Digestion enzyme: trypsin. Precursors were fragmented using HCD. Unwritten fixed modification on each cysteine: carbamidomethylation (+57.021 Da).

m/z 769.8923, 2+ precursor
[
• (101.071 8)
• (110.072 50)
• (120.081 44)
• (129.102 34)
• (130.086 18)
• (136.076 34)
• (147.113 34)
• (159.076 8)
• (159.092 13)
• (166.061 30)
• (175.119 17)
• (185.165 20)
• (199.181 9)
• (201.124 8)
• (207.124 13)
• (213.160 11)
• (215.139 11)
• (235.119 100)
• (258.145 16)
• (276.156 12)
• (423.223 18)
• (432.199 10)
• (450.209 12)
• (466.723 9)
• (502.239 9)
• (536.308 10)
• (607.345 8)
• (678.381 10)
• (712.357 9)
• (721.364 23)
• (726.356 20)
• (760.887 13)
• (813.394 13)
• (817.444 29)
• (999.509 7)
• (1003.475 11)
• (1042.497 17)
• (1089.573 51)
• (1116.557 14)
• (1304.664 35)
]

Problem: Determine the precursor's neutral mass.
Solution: By the relation M = (m/z − 1.00728) × 2, M is 1537.770 Da.

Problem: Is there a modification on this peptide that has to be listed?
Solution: No.

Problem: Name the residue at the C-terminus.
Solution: Residue: lysine (K).

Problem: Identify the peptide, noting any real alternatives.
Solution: PHSQPWQAALFEK (high, 99%)

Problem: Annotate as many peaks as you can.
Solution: 147.11 y(1) +K; 276.16 y(2) +E; 423.22 y(3) +F; 536.31 y(4) +L; 607.35 y(5) +A; 678.38 y(6) +A; 1089.57 y(9) +PWQ; 1304.66 y(11) +SQ; 721.36 y(12)^2 +H; 235.12 b(2) +PH; 450.21 b(4) +SQ; 466.72 b(8)^2; 1003.48 b(9) +A; 502.24 b(9)^2; 1116.56 b(10) +L; 129.10 y(1)-H2O; 130.09 y(1)-NH3; 258.15 y(2)-H2O; 712.36 y(12)-H2O^2; 432.20 b(4)-H2O; 207.12 a(2); 760.89 prec-H2O^2; 101.07 Q immonium; 110.07 H immonium; 120.08 F immonium; 159.09 W immonium

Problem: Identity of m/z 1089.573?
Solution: It is y(9) at m/z 1089.573: the last 9 residues (PWQAALFEK), charge 1+.

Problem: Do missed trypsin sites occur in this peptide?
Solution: No missed cleavages.